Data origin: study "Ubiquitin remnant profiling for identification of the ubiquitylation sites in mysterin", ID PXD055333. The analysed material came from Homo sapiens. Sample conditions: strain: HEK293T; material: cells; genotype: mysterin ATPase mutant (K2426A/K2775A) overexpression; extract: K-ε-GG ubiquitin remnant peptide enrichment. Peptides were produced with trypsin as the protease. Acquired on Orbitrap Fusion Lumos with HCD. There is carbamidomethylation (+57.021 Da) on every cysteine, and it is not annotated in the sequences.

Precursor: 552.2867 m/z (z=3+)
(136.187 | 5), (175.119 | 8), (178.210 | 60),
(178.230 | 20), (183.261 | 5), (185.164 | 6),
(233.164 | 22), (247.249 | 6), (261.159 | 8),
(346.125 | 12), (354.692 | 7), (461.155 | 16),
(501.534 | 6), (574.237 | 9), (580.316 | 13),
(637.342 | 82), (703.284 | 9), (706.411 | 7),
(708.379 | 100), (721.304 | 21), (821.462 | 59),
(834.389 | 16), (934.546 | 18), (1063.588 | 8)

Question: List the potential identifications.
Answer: IFDSEEILAGYK[GG]R
Conf.: 0.99

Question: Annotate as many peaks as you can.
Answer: y5 = 708.379, y4 = 637.342, y6 = 821.462, a2 = 233.164, b6 = 721.304, y7 = 934.546, b7 = 834.389, y3 = 580.316, internal-SEE = 346.125, b2 = 261.159, y8 = 1063.588, y1 = 175.119, y5²⁺ = 354.692

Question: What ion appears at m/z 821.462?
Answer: Peak m/z 821.462 -> y6: the last 6 residues (LAGYKR), charge 1+.